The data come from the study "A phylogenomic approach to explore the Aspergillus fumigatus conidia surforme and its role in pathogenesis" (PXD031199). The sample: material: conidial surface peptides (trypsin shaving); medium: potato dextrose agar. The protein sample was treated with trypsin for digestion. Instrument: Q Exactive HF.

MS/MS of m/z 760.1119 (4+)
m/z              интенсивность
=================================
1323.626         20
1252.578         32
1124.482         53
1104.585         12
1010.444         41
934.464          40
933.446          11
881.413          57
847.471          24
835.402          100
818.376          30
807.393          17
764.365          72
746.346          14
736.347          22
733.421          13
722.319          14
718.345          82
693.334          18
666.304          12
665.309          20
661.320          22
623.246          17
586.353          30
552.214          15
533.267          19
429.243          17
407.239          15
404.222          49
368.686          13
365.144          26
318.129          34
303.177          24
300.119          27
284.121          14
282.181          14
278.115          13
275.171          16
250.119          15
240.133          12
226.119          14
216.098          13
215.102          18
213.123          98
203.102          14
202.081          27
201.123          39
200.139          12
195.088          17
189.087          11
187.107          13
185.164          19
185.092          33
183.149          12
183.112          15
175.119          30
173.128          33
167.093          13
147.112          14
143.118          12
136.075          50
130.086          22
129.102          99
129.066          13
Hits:
1) VIGHGDNAAVTTDVSNYAKNEYGQETGAR 0.99
Formula: C127H197N39O48; Backbone bonds with an ion: 16 of 28
Peak assignments: b9 (835.402), y7 (718.345), b8 (764.365), y8 (881.413), y10 (1124.482), immonium Y (136.075), y4 (404.222), y9 (1010.444), b10 (934.464), int(VT) (201.123), int(TTD) (318.129), int(VT-CO) (173.128), int(TT-H2O) (185.092), y11 (1252.578), y1 (175.119), b9-NH3 (818.376), int(TTD-H2O) (300.119), int(SN) (202.081), int(SNY) (365.144), y3 (303.177), y6 (661.320), y12 (1323.626), a2 (185.164), y5 (533.267), int(DV) (215.102), b7 (693.334), int(GH) (195.088), b4 (407.239), int(VT-H2O) (183.112), int(NY-CO) (250.119), b8-H2O (746.346), int(TT) (203.102), int(GA) (129.066), int(VS) (187.107), int(GH-CO) (167.093), int(NY) (278.115), int(AK) (200.139)